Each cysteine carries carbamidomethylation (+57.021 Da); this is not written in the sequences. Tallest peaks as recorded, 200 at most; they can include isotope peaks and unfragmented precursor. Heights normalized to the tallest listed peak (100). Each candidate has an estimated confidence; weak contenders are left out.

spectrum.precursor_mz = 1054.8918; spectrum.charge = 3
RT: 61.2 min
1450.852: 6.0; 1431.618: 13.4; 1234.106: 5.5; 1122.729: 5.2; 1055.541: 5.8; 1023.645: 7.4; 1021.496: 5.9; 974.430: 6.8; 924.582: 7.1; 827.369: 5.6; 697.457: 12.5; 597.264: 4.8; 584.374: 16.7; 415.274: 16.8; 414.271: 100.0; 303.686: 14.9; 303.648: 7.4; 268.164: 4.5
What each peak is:
414.27  y4
584.37  y6 +GI
697.46  y7 +L
924.58  y9 +NI
1023.65  y10 +V
1122.73  y11 +V
1450.85  y14 +AQE
597.26  b6
827.37  b8 +MV
974.43  b9 +F
1431.62  b14
268.16  int(GIP)
415.27  y4 iso1
Best match: SSHDGLMVFTGNANPALAQEVVNILGIPLGK [strong, 90%]
Modifications: none
Formula: C140H228N38O43S
Theoretical neutral mass: 3161.6543 Da
Mass error: -0.2 ppm
Backbone bonds with an ion: 11 of 30
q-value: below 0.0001
Neutral mass: 3161.654 Da
Residues the ladder does not order: S1-L6, M7-V8, T10-N14, P15-L17, A18-E20, N23-I24, G26-I27, P28-K31

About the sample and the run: Organism(s): Burkholderia sp. H5.7(2011). Sample conditions: strain: SRS-46; genome: SAMN08567954; material: cells; treatment: untreated (no uranium); dose: 0 µM uranium; time: 1 day; medium: 4 M medium with 0.04% yeast extract. The digest was prepared with trypsin. Instrument = Q Exactive.